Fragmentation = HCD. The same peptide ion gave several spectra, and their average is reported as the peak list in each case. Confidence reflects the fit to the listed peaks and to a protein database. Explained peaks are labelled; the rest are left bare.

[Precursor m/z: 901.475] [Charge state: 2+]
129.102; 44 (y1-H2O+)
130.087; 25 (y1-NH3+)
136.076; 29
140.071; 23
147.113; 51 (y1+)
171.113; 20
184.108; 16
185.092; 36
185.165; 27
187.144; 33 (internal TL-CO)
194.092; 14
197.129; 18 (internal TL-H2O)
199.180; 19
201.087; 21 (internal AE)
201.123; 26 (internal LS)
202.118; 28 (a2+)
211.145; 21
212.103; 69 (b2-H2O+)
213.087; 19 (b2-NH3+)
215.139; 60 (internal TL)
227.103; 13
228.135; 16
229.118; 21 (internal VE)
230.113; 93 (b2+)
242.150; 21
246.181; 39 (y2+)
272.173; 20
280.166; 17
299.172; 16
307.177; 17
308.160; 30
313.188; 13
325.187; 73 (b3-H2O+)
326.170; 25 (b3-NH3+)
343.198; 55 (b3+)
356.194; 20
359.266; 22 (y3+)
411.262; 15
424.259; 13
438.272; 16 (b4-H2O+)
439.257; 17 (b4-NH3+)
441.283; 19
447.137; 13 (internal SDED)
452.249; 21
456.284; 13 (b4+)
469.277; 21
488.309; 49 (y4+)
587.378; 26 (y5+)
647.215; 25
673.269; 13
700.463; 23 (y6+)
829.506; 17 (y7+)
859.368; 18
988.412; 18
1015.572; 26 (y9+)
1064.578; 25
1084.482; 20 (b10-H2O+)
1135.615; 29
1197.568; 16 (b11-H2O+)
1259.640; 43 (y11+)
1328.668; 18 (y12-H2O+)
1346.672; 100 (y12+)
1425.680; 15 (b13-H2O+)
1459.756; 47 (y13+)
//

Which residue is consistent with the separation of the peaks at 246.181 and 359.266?
The residue mass of leucine or isoleucine (L/I) is 113.084, which matches the gap of 113.085.

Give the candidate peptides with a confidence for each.
QTLLSDEDAELVEIVK
Assignment confidence: 0.99

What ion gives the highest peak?
It is y12+ at m/z 1346.672: the last 12 residues (SDEDAELVEIVK), charge 1+.

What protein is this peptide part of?
Antitoxin RelB (relB, P0C079), residues 48 to 63.